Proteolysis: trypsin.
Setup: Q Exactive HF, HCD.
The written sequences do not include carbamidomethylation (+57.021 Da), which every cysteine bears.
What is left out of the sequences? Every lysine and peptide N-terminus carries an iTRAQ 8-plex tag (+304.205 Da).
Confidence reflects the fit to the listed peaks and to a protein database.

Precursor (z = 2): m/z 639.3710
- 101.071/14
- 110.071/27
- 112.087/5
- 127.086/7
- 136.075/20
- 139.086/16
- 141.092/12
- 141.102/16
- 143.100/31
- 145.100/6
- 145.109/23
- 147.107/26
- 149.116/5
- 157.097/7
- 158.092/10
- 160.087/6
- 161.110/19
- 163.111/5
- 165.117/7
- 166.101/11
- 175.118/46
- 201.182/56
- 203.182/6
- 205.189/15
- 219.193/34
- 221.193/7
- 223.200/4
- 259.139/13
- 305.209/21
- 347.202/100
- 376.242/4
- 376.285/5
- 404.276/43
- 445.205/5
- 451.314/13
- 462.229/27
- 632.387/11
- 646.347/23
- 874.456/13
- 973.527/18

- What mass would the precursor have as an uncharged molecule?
  The calculation (m/z − 1.00728) × 2 returns 1276.727 Da.

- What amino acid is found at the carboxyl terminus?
  Arginine, R.

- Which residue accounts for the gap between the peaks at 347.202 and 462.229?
  A difference of 115.027 is observed; it matches asparagine (N) with deamidation, residue mass 115.027.

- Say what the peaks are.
  immonium R-17 (112.087) | y(1)-17 (158.092) | y(1) (175.118) | y(2)-17 (259.139) | cleaved tag (305.209) | y(3) (347.202) | a(1) (376.285) | b(1) (404.276) | y(4)-17 (445.205) | y(4) (462.229) | b(3) (632.387) | y(6) (646.347) | y(8) (874.456)

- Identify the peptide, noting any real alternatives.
  VIDALN[Deamidated]ATR
Estimated confidence: secure
Also possible: none found

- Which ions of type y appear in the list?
  y1, y3, y4, y6 and y8.